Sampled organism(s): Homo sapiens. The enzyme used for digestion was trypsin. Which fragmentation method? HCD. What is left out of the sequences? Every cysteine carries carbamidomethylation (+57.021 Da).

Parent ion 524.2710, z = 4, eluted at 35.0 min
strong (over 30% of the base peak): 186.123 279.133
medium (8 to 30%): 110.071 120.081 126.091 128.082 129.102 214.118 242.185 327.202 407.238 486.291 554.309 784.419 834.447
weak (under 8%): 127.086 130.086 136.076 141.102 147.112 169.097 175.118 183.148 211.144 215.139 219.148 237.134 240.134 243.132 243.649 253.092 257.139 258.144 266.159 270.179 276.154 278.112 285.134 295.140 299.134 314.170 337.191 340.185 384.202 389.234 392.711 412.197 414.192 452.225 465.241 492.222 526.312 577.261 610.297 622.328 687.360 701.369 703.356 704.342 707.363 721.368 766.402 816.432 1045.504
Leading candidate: [+42.0106]-KVHFFTQDHKPSNPLEK (prob. 99%)
PTMs: acetylation on the N-terminus | Mass error: -6.9 ppm | Share of listed intensity explained: 36% | Backbone bonds with an ion: 11 of 16 | Protein's organism: Homo sapiens
Matched peaks: 147.112 [y1], 276.154 [y2], 389.234 [y3], 486.291 [y4], 243.649 [y4²⁺], 687.360 [y6], 784.419 [y7], 392.711 [y7²⁺], 465.241 [y12³⁺], 270.179 [b2], 407.238 [b3], 554.309 [b4], 701.369 [b5], 1045.504 [b8], 129.102 [y1-H2O], 130.086 [y1-NH3], 258.144 [y2-H2O], 766.402 [y7-H2O], 384.202 [y7-NH3²⁺], 242.185 [a2], 526.312 [a4], 299.134 [int(PSN)], 340.185 [int(PLE)], 110.071 [imm(H)], 120.081 [imm(F)]